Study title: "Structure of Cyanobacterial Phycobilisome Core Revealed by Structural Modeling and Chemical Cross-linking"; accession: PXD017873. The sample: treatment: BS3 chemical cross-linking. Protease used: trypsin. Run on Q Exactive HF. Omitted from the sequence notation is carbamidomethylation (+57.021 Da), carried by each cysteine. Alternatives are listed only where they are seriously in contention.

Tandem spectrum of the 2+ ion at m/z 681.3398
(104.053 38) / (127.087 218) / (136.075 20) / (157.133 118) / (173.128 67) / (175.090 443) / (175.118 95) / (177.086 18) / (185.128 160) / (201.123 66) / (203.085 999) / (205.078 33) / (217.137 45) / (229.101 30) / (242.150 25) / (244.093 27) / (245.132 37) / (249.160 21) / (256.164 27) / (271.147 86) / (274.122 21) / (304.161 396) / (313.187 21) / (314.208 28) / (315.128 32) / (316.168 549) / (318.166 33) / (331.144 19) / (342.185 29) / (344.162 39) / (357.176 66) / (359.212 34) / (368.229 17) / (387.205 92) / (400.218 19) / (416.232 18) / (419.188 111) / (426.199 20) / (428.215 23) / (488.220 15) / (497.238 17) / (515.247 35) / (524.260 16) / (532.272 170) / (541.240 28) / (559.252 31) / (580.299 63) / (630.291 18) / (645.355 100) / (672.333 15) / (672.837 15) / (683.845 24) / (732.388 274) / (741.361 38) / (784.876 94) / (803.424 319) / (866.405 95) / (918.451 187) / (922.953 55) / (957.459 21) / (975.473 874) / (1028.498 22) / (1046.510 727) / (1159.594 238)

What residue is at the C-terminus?
R, that is, arginine.

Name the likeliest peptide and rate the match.
AMLAGDASILDER (high)

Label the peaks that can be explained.
imm(M) at 104.053, int LA-28 at 157.133, int SI-28 at 173.128, a(2) at 175.090, y(1) at 175.118, int LA at 185.128, int SI at 201.123, b(2) at 203.085, int ML-28 at 217.137, int LAG at 242.150, int AGD at 244.093, int ML at 245.132, y(2) at 304.161, int SIL at 314.208, int AGDA at 315.128, b(3) at 316.168, int LAGD at 357.176, a(4) at 359.212, b(4) at 387.205, y(3) at 419.188, y(4)-17 at 515.247, y(4) at 532.272, b(6)-18 at 541.240, b(6) at 559.252, y(11)(2+) at 580.299, b(7) at 630.291, y(5) at 645.355, p-18(2+) at 672.333, p-18(2+) 13C at 672.837, y(6) at 732.388, y(7) at 803.424, y(8) at 918.451, y(9)-18 at 957.459, y(9) at 975.473, y(10)-18 at 1028.498, y(10) at 1046.510, y(11) at 1159.594

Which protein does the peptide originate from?
Allophycocyanin beta chain (apcB, Q01952), residues 95 to 107.